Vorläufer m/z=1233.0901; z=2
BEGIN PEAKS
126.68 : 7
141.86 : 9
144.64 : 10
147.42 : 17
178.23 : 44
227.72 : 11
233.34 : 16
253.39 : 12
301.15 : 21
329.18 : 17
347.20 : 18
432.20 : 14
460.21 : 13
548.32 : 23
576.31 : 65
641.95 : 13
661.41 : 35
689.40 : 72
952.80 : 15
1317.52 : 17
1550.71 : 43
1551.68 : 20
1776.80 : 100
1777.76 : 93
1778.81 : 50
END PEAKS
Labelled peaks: 347.20 y3 +EAK; 1550.71 y13; 1776.80 y15 +PE; 576.31 b5; 689.40 b6 +I; 329.18 y3-H2O; 661.41 a6; 301.15 int. SNV
Sequence: KFSNVIPEPFKDEDDEDIEAK [low, 60%] / none of these [low, 40%]

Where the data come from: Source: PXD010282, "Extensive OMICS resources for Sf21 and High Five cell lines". Organisms in this study: Spodoptera frugiperda and Trichoplusia ni. Digest: trypsin. Fragment peaks have been charge-reduced to 1+ wherever their charge could be determined.